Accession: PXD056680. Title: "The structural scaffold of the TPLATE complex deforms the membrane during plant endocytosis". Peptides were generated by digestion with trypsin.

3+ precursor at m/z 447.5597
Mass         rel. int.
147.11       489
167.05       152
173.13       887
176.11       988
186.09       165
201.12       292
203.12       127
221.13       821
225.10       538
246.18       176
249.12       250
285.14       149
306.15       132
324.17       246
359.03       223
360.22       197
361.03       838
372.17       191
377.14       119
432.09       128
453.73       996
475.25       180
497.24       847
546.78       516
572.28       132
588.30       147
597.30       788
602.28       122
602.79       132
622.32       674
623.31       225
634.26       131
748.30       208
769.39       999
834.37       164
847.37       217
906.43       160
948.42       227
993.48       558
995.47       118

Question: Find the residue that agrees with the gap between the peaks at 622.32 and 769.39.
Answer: A residue mass of 147.07, that of phenylalanine (F), matches the observed gap of 147.07.

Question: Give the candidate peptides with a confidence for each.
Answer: FTVSHFFDNVK
Confidence: 99%

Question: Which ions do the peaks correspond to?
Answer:
* 147.11 = y1+
* 173.13 = int. TV-CO
* 201.12 = int. TV
* 221.13 = a2+
* 225.10 = int. SH
* 246.18 = y2+
* 249.12 = b2+
* 285.14 = int. HF
* 306.15 = int. VSH-H2O
* 324.17 = int. VSH
* 360.22 = y3+
* 372.17 = int. SHF
* 453.73 = y7++
* 475.25 = y4+
* 497.24 = y8++
* 546.78 = y9++
* 572.28 = b5+
* 588.30 = y10-H2O++
* 597.30 = y10++
* 622.32 = y5+
* 769.39 = y6+
* 993.48 = y8+

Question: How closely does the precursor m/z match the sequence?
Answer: The expected m/z is 447.5593, making the error +0.9 ppm.